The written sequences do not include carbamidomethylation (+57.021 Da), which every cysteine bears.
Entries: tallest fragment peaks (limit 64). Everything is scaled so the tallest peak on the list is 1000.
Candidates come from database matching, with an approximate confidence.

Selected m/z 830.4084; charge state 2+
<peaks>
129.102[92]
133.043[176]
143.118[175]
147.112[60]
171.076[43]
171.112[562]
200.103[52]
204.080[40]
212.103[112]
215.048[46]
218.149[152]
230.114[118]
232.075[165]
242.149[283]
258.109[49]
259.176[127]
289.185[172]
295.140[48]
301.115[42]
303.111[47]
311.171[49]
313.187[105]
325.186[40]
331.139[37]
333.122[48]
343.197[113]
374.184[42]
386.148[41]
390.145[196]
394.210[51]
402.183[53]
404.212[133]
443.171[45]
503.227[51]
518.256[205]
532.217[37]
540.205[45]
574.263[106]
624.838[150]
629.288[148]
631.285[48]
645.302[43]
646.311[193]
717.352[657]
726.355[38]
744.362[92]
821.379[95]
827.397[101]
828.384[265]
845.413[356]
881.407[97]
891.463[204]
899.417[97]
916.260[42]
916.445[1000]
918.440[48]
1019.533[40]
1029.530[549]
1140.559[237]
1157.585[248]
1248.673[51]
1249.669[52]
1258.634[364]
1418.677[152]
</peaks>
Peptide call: VAACTQLAQAQNDAAK
Certainty: firm, 99%
PTMs: only the fixed ones; Monoisotopic mass: 1658.8046 Da; Precursor error: -1.4 ppm; Share of listed intensity explained: 84%; Bonds covered: 14 of 15; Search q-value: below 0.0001; Source protein: Helicase ATP-binding domain-containing protein (PANT1444_LOCUS15776, A0A7S0HQI1); Position in protein: 324-339; Organism: Phaeocystis antarctica; Precursor neutral mass: 1658.802 Da
Ions assigned:
147.112	y1
218.149	y2
289.185	y3
404.212	y4
518.256	y5
646.311	y6
717.352	y7
845.413	y8
916.445	y9
1029.530	y10
1157.585	y11
1258.634	y12
1418.677	y13
171.112	b2
242.149	b3
402.183	b4
503.227	b5
631.285	b6
744.362	b7
129.102	y1-H2O
629.288	y6-NH3
827.397	y8-H2O
828.384	y8-NH3
899.417	y9-NH3
1140.559	y11-NH3
726.355	b7-H2O
143.118	a2
374.184	a4
200.103	int(AQ)
204.080	int(AC-CO)
212.103	int(TQ-H2O)
230.114	int(TQ)
232.075	int(AC)
258.109	int(DAA)
301.115	int(NDA)
303.111	int(AAC)
313.187	int(QLA)
325.186	int(TQL-H2O)
333.122	int(ACT)
343.197	int(TQL)
390.145	int(CTQ)
133.043	immonium C(cam)

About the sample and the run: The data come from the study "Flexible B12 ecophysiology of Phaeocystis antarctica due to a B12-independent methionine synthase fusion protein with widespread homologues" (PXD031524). Organism(s): Phaeocystis antarctica. Cleaved with trypsin. Source instrument: Q Exactive.